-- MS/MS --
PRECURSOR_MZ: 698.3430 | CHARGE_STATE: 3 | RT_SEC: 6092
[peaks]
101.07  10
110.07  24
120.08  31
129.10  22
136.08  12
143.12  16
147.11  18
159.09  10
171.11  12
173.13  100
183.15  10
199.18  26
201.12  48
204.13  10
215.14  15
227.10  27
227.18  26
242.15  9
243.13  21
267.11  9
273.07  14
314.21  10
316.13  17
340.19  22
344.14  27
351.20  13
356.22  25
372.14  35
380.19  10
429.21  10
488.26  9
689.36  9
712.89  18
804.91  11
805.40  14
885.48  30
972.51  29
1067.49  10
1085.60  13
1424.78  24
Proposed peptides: {"(fo)-EDVIWELLNHAQEHFGK": "good, 90%"}
Molecular formula: C95H137N25O29
Theoretical neutral mass: 2092.0014 Da
Share of listed intensity explained: 35%
Cleavages seen: 8 of 16
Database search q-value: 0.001
Species: Bos taurus
Order taken from the database: E1-D2, W5-L8, N9-E13
Ions assigned: 147.11 y1; 204.13 y2; 351.20 y3; 488.26 y4; 1067.49 y9; 804.91 y13^2; 273.07 b2; 372.14 b3; 129.10 y1-H2O; 344.14 a3; 356.22 int. ELL; 429.21 int. IWE; 101.07 imm(Q); 110.07 imm(H); 120.08 imm(F); 159.09 imm(W)

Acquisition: The sample was prepared from Homo sapiens. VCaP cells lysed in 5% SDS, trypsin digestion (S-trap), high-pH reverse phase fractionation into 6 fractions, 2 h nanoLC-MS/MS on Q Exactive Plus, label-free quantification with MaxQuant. Experimental condition: strain: VCaP; material: prostate cancer cell line. Digest: trypsin. These are HCD spectra acquired on Q Exactive Plus.